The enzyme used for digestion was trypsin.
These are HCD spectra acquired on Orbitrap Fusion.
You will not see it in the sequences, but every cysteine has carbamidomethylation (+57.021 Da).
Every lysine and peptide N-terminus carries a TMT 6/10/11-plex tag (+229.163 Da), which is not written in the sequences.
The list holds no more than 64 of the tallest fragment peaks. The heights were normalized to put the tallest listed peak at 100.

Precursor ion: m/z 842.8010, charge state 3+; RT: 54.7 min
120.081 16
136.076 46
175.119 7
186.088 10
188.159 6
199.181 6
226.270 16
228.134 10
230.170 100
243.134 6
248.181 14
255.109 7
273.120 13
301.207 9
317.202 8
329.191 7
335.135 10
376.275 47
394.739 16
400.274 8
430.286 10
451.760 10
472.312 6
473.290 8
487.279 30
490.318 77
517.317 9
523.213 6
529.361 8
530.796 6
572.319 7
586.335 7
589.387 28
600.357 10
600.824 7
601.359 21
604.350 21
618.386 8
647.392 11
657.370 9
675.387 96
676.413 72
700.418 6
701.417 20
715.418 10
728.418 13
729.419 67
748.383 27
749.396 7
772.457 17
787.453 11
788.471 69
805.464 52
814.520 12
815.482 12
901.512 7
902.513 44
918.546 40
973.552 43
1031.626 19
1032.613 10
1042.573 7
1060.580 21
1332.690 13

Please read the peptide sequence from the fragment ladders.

The precursor has m/z 842.8010 and charge 3+, which gives a neutral mass of 2525.381 Da.

y-ion ladder, read starting at the C-terminus, from H2O plus a proton (19.018):
y1 376.275: +357.257 = K(+229.16)
y2 490.318: +114.043 = N
y3 589.387: +99.069 = V
y4 676.413: +87.026 = S
y5 805.464: +129.051 = E
y6 918.546: +113.082 = L/I
y7 1031.626: +113.080 = L/I
The gap from the last y ion to the whole peptide (MH+) is 1494.76, which corresponds to residues left unassigned

b ladder, read from the N-terminal end, beginning with a proton (1.007):
b1 317.202: +316.195 = S with the terminal +229.16
b2 430.286: +113.084 = L/I
b3 517.317: +87.031 = S
b4 604.350: +87.033 = S
b5 675.387: +71.037 = A
b6 788.471: +113.084 = L/I
b7 902.513: +114.042 = N
b8 973.552: +71.039 = A
b9 1060.580: +87.028 = S
b(n) 1332.690: +272.110 = residues left unassigned

Given the precursor mass, the b ion at 1332.690 and the y ion at 1031.626 break bonds that are 163.08 apart: Y

Sequence with mass gaps: SLSSALNAS<gap 272.110>YLLESVNK. L = Leu or Ile.

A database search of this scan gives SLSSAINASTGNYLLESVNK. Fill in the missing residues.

272.110: TGN, 272.112 by calculation
Its calculated mass is 2525.374 Da, and the precursor gives 2525.381.

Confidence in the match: 99%
Marked peaks:
- 376.275: y1
- 490.318: y2
- 589.387: y3
- 676.413: y4
- 805.464: y5
- 918.546: y6
- 1031.626: y7
- 317.202: b1
- 430.286: b2
- 517.317: b3
- 604.350: b4
- 675.387: b5
- 788.471: b6
- 902.513: b7
- 973.552: b8
- 1060.580: b9
- 1332.690: b12
- 473.290: y2-NH3
- 787.453: y5-H2O
- 901.512: y6-NH3
- 586.335: b4-H2O
- 657.370: b5-H2O
- 1042.573: b9-H2O
- 647.392: a5
- 186.088: NA internal
- 228.134: IN internal
- 243.134: LE internal
- 255.109: NAS-H2O internal
- 273.120: NAS internal
- 335.135: GNY internal
- 136.076: Imm-Y
- 230.170: cleaved tag